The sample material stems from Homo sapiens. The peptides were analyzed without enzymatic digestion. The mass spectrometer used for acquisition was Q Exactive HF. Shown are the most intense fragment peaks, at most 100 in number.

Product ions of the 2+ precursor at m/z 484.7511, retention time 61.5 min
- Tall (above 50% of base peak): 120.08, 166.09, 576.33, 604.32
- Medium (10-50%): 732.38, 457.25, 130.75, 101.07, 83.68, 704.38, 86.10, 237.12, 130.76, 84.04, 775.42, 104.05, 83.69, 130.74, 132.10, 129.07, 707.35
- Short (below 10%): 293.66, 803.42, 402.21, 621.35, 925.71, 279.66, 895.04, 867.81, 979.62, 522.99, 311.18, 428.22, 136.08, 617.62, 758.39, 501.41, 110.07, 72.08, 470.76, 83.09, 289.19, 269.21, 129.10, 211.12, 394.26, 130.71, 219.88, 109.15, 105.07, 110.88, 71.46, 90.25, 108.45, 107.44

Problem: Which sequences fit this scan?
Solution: ARAGTFQAF
Estimated confidence: firm

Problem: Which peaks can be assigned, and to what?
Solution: imm F at 120.08, y1+ at 166.09, a6+ at 576.33, b6+ at 604.32, b7+ at 732.38, b5+ at 457.25, imm Q at 101.07, a7+ at 704.38, y2+ at 237.12, imm Q-NH3 at 84.04, a8+ at 775.42, AG internal at 129.07, b6-H2O++ at 293.66, b8+ at 803.42, b8++ at 402.21, b2-NH3+ at 211.12

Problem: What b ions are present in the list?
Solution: b5, b6, b7 and b8.

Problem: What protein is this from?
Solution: Spectrin alpha chain, non-erythrocytic 1 (SPTAN1, Q13813), residues 1390 to 1398.

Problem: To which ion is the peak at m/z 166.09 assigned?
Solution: The peak at m/z 166.09 is assigned to y1+, which represents the last residue (F), charge 1+.

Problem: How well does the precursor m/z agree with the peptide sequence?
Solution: The calculated m/z comes out at 484.7511, for an error of +0.1 ppm.